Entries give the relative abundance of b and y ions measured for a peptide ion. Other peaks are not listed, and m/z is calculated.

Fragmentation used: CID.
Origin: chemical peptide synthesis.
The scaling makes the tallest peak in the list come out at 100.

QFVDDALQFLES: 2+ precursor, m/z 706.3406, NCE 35
235.0925 10 "y2"
276.1343 3 "b2"
348.1765 12 "y3"
375.2027 10 "b3"
490.2296 5 "b4"
495.2449 41 "y4"
605.2566 14 "b5"
623.3035 41 "y5"
676.2937 27 "b6"
736.3876 14 "y6"
789.3777 49 "b7"
807.4247 4 "y7"
917.4363 100 "b8"
922.4517 4 "y8"
1037.4786 9 "y9"
1064.5048 53 "b9"
1136.5470 3 "y10"
1177.5887 54 "b10"

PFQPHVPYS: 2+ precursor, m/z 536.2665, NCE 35
245.1284 11 "b2"
269.1132 6 "y2"
304.1530 3 "b5++"
353.6872 1 "b6++"
366.1660 80 "y3"
373.1870 17 "b3"
402.2136 4 "b7++"
414.2060 4 "y7++"
465.2344 12 "y4"
470.2398 27 "b4"
483.7452 29 "b8++"
602.2933 3 "y5"
607.2987 12 "b5"
699.3461 26 "y6"
706.3671 100 "b6"
827.4046 14 "y7"
966.4832 3 "b8"
974.4730 7 "y8"

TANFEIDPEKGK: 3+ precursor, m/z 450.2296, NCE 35
173.0921 6 "b2"
279.6659 10 "y5++"
337.1794 2 "y6++"
393.7214 4 "y7++"
434.2034 1 "b4"
531.7769 12 "y9++"
558.3246 6 "y5"
563.2460 3 "b5"
588.7984 100 "y10++"
624.3170 11 "y11++"
673.3515 2 "y6"
791.3570 1 "b7"

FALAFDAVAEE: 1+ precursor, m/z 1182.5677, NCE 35
403.2340 1 "b4"
447.2086 2 "y4"
518.2457 6 "y5"
550.3024 4 "b5"
633.2726 4 "y6"
665.3293 10 "b6"
736.3665 15 "b7"
780.3410 6 "y7"
835.4349 86 "b8"
851.3781 8 "y8"
906.4720 61 "b9"
964.4622 17 "y9"
1035.4993 100 "y10"

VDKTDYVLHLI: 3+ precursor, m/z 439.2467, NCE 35
132.1019 12 "y1"
215.1026 7 "b2"
245.1860 6 "y2"
248.1681 3 "y4++"
280.1397 12 "b5++"
297.7023 17 "y5++"
343.1976 5 "b3"
361.6714 31 "b6++"
379.2340 9 "y6++"
382.2449 19 "y3"
411.2056 60 "b7++"
467.7477 2 "b8++"
487.2713 2 "y8++"
495.3289 100 "y4"
536.2771 62 "b9++"
551.3188 20 "y9++"
559.2722 12 "b5"
592.8192 28 "b10++"
594.3973 32 "y5"
608.8323 86 "y10++"
722.3356 44 "b6"
757.4607 6 "y6"
821.4039 4 "b7"
934.4880 1 "b8"
973.5353 2 "y8"

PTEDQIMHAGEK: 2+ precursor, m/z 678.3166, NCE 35
199.1077 8 "b2"
276.1554 7 "y2"
328.1503 24 "b3"
333.1768 32 "y3"
336.6603 2 "y6++"
393.2024 2 "y7++"
404.2140 63 "y4"
443.1772 99 "b4"
457.2317 7 "y8++"
476.7133 2 "b8++"
512.2318 10 "b9++"
514.7451 14 "y9++"
541.2729 100 "y5"
571.2358 39 "b5"
579.2664 59 "y10++"
605.2639 54 "b11++"
629.7902 87 "y11++"
672.3134 82 "y6"
684.3199 12 "b6"
785.3975 89 "y7"
815.3604 22 "b7"
913.4560 95 "y8"
952.4193 57 "b8"
1023.4564 53 "b9"
1028.4829 86 "y9"
1080.4779 17 "b10"
1157.5255 70 "y10"
1209.5205 49 "b11"
1258.5732 21 "y11"